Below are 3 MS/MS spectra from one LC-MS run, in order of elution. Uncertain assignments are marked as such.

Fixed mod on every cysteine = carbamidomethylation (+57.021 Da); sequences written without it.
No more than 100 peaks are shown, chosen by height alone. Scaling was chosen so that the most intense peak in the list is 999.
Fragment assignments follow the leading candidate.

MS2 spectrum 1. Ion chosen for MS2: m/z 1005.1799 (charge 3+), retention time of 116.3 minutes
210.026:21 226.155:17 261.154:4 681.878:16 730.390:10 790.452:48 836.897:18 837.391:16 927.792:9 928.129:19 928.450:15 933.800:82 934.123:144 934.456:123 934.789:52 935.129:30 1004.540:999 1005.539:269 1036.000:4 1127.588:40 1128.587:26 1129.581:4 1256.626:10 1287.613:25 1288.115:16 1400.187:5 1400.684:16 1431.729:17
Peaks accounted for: 261.15 -> y2 | 730.39 -> y7 | 1256.63 -> y13 | 1287.61 -> y25(2+) | 1400.19 -> y27(2+) | 1127.59 -> b11 | 1400.68 -> b13-18 | 1128.59 -> b11+i | 1129.58 -> b11+2i | 1288.12 -> y25(2+)+i
Sequences that fit: {"LVPKGDSTEVTYQVHTEPGGSVPAMVANK with an M+2 precursor": "tentative"}

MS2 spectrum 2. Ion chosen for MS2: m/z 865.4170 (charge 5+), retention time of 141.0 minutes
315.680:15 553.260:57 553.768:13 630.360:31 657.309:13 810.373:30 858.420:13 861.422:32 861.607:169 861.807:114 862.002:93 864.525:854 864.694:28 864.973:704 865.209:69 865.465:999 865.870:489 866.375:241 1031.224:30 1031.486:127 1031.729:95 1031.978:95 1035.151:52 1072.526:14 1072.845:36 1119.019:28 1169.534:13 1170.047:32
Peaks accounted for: 630.36 -> y6 | 315.68 -> y6(2+) | 1119.02 -> y20(2+) | 1169.53 -> y21(2+) | 1072.53 -> y29(3+) | 553.26 -> b9(2+) | 810.37 -> b14(2+) | 858.42 -> b15-17(2+) | 861.42 -> precursor-17(5+)
Sequences that fit: {"VVNEHFNHQLSQADILHTYSGVRPLCNDESDNPSAVTR with an M+3 precursor": "tentative"}

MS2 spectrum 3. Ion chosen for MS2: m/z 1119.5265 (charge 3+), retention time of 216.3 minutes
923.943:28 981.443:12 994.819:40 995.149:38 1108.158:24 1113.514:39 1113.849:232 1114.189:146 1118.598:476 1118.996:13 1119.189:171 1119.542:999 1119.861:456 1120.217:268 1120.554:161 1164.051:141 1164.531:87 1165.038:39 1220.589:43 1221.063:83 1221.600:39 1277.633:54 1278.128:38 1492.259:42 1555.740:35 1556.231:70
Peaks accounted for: 923.94 -> y14(2+) | 981.44 -> y15(2+) | 1164.05 -> y18(2+) | 1220.59 -> y19(2+) | 1555.74 -> b26(2+) | 1113.51 -> precursor-17(3+) | 1113.85 -> precursor-17(3+)+i | 1114.19 -> precursor-17(3+)+2i | 1556.23 -> b26(2+)+i
Sequences that fit: {"NMEGGNSLLLHLDDWEQCEAFFRHPLAR with an M+1 precursor": "tentative", "N[+0.9840]MEGGNSLLLHLDDWEQCEAFFRHPLAR": "speculative", "NMEGGN[+0.9840]SLLLHLDDWEQCEAFFRHPLAR": "speculative"}

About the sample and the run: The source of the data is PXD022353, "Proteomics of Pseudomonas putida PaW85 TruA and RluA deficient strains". Sample origin: Pseudomonas putida KT2440. Sample conditions: strain: PaW85 (KT2440 isogenic); material: whole cells; genotype: truA deletion; medium: M9 glucose + casamino acids; time: mid-log phase. The enzyme used for digestion was trypsin. Instrument = LTQ Orbitrap XL.